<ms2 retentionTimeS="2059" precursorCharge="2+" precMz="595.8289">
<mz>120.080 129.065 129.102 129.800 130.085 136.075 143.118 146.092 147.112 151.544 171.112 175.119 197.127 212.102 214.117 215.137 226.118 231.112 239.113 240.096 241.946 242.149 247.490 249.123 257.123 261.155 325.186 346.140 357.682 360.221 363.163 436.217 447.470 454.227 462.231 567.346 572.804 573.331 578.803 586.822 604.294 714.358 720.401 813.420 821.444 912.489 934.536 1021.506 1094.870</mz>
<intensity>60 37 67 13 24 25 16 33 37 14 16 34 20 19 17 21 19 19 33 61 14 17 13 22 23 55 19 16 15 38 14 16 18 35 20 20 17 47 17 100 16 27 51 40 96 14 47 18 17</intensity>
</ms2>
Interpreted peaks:
y1	147.11
y2	261.16
y3	360.22
y5	573.33
y6	720.40
y7	821.44
y8	934.54
b2	257.12
y1-H2O	129.10
y1-NH3	130.09
b2-H2O	239.11
b2-NH3	240.10
b4-NH3	454.23
b6-H2O	714.36
b7-H2O	813.42
b8-H2O	912.49
precursor-H2O^2+	586.82
int(IT-H2O)	197.13
int(NV)	214.12
int(IT)	215.14
int(TF-H2O)	231.11
int(QI)	242.15
int(TF)	249.12
int(TFN)	363.16
int(TFNV)	462.23
F immonium	120.08
Ranked matches:
  QQITFNVVNK [99%]
Modifications: none; Elemental formula: C53H87N15O16; Monoisotopic mass: 1189.6455 Da; Precursor mass error: -1.9 ppm; Explained intensity: 70%; Cleavages seen: 7 of 9; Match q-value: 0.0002; Source protein: cGMP-dependent protein kinase interacting domain-containing protein (mel-11, G5ECD7); Residues: 16-25; Order not shown by the fragments: N6-V7

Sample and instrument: Species sampled: Caenorhabditis elegans. The sample: material: embryos; treatment: heat stress (26 °C); extract: GFP-Trap immunoprecipitation. Enzyme: trypsin. Tandem mass spectra were obtained on Orbitrap Exploris 480 by means of HCD fragmentation.